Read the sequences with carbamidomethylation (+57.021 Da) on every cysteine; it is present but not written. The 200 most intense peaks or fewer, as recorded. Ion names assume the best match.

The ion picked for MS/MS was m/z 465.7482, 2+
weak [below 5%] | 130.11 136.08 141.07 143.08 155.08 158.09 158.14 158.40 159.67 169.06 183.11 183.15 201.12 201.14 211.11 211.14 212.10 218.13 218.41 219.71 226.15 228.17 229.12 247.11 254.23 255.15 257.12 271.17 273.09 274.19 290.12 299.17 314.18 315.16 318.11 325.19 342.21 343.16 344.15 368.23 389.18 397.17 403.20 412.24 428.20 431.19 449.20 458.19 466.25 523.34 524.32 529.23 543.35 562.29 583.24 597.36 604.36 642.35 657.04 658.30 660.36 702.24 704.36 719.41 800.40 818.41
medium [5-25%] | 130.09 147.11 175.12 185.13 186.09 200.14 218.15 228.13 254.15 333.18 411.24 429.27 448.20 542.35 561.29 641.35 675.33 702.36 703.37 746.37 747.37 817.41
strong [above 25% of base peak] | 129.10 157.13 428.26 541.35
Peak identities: 129.10 -> y1-H2O; 130.09 -> y1-NH3; 130.11 -> y1-H2O M+1; 147.11 -> y1; 157.13 -> a2; 158.14 -> a2 M+1; 185.13 -> b2; 200.14 -> y2-H2O; 201.12 -> y2-NH3; 201.14 -> y2-H2O M+1; 218.15 -> y2; 228.17 -> a3; 257.12 -> internal AAN; 299.17 -> internal ANL; 315.16 -> y3-H2O; 333.18 -> y3; 343.16 -> internal NLD; 344.15 -> internal LDD; 448.20 -> y4; 449.20 -> y4 M+1; 458.19 -> internal NLDD; 561.29 -> y5; 658.30 -> y6-NH3; 675.33 -> y6; 746.37 -> y7; 817.41 -> y8; 818.41 -> y8 M+1
Putative peptide: LAANLDDAK [secure]
Modified residues: none; Calculated monoisotopic mass: 929.4818 Da; Intensity explained: 45%; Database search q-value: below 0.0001; Protein match: Methionine--tRNA ligase (metG, B4ESY6); Residues: 408-416; Precursor neutral mass: 929.482 Da

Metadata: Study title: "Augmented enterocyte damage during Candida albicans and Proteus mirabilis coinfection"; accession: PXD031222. Species in the dataset: Candida albicans and Proteus mirabilis HI4320. The study asks why coinfection of enterocytes with Candida albicans and Proteus mirabilis causes more host cell damage than either microbe alone. For proteomics, P. mirabilis was grown in plain cell culture medium (KBM) or in Candida-conditioned KBM (CCM) for 5 h. Bacterial pellets (proteome) and supernatants (secretome) were analysed to compare hemolysin HpmA abundance. Peptides were produced with trypsin as the protease. The instrument in this experiment was Q Exactive HF.